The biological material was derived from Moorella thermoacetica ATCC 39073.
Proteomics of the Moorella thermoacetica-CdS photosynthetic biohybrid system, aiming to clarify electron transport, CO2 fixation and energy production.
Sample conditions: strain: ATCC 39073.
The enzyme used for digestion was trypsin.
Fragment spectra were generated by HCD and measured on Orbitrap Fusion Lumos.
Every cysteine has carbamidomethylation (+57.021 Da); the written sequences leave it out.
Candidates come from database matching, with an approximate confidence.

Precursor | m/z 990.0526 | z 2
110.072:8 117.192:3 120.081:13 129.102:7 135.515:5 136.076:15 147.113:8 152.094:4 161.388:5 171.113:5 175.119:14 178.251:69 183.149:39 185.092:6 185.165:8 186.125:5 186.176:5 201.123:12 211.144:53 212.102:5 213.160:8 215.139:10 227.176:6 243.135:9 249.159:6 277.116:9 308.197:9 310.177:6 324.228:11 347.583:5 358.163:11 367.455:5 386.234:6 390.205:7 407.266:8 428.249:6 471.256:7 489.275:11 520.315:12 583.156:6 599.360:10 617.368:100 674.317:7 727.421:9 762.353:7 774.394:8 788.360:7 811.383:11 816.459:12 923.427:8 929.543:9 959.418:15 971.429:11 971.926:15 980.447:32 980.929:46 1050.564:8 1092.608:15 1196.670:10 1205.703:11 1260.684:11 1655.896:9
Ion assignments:
ion	m/z
y1	147.11
y2	310.18
y4	520.32
y5	617.37
y7	816.46
y8	929.54
y9	1092.61
y10	1205.70
y14	1655.90
b2	211.14
b3	324.23
b7	774.39
b9	1050.56
y1-H2O	129.10
b4-H2O	407.27
a2	183.15
internal PPL	308.20
Imm-Y	136.08
Peptide call: PLITEGYIYIAQPPLYK 99%
Modified residues: none
Formula: C97H147N19O25
Monoisotopic mass: 1978.0816 Da
Bond coverage: 10 of 16
Observed mass: 1978.091 Da
Stretches of unproven order: P1-L2, T4-Y7, A11-Q12, P14-L15